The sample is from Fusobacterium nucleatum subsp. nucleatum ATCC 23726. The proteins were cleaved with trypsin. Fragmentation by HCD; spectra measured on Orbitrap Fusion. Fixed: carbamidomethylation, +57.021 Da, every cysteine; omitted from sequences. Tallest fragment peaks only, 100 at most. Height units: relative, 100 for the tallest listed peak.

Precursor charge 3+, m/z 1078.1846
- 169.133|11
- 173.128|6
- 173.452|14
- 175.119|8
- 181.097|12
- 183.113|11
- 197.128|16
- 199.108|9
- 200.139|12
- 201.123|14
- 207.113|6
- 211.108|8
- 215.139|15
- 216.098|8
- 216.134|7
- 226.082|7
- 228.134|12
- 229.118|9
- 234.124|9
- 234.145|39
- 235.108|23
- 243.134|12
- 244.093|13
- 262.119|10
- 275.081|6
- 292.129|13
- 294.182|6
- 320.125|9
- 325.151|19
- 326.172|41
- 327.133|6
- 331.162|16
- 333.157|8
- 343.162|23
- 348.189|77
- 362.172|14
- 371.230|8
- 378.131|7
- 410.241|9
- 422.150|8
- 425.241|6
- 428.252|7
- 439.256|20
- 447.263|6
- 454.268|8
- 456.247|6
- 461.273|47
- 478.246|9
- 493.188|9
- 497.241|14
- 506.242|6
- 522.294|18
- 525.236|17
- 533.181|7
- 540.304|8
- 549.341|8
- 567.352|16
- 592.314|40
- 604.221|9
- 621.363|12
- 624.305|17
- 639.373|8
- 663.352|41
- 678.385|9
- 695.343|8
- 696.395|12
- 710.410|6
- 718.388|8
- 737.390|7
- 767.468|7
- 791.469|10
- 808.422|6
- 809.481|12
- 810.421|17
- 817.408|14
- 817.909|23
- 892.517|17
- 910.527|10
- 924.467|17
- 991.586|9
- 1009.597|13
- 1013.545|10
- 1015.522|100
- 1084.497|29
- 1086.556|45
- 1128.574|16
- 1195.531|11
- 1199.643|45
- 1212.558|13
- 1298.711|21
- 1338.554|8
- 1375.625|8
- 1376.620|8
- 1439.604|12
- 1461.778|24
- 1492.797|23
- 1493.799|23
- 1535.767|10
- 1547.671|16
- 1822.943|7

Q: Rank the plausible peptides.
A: ELKPVEITVATNENFGDYQCNFAMINSK, probability 99%

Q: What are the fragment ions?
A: 215.139 a2 | 216.134 y2-H2O | 234.145 y2 | 243.134 b2 | 320.125 int FGD | 326.172 int PVE | 331.162 y3-NH3 | 333.157 int NFA | 348.189 y3 | 371.230 b3 | 422.150 int CNF | 439.256 int PVEI | 454.268 int KPVE | 461.273 y4 | 493.188 int CNFA | 540.304 int PVEIT | 549.341 b5-H2O | 567.352 b5 | 592.314 y5 | 639.373 int PVEITV | 663.352 y6 | 678.385 b6-H2O | 696.395 b6 | 791.469 b7-H2O | 809.481 b7 | 810.421 y7 | 892.517 b8-H2O | 910.527 b8 | 924.467 y8 | 991.586 b9-H2O | 1009.597 b9 | 1084.497 y9 | 1195.531 y10-NH3 | 1212.558 y10 | 1375.625 y11 | 1376.620 y11 M+1 | 1547.671 y13
Probably mixed in: YAVPTYYVLAPAEASSNLAR, 2+, precursor 1078.55. Ions: 175.119 y1 | 235.108 b2 | 695.343 b6 | 718.388 y7 | 1015.522 y10 | 1086.556 y11 | 1199.643 y12 | 1298.711 y13 | 1461.778 y14 | 1822.943 y17